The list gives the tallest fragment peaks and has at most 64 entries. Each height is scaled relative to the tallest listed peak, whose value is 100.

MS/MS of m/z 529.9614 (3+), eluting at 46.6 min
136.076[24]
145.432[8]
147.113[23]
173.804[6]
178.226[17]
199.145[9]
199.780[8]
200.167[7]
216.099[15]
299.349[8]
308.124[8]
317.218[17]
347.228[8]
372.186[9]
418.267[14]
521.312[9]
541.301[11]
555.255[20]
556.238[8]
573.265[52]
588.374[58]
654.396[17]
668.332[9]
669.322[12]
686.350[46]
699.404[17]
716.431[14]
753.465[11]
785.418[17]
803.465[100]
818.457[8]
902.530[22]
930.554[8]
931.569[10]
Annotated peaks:
y1 147.113
int. SQ 216.099
y3 317.218
b3 372.186
y4 418.267
b5-H2O 555.255
b5-NH3 556.238
b5 573.265
y6 588.374
b6-H2O 668.332
b6-NH3 669.322
b6 686.350
y7-NH3 699.404
y7 716.431
b7 785.418
y8 803.465
y9 902.530
Proposed peptide: KNENSLVSQGLTGIK
Certainty: 99%
Close rivals: none in contention
PTMs: none | Formula: C67H118N20O24 | Share of listed intensity explained: 72% | Organism: Plasmodium berghei | Neutral mass: 1586.862 Da | Order not shown by the fragments: K1-E3, N4-S5, G10-L11, G13-I14

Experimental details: The biological source of the sample is Plasmodium berghei ANKA. The study examines how the cGMP-dependent protein kinase PKG controls calcium signals in malaria parasites through its partner protein ICM1. Phosphoproteomic analysis in Plasmodium berghei gametocytes maps a densely phosphorylated ICM1 region whose phosphorylation depends on PKG activity. Recorded for this sample: strain: ANKA. Protease for the digest: trypsin. Note that the instrument was Orbitrap Fusion Lumos.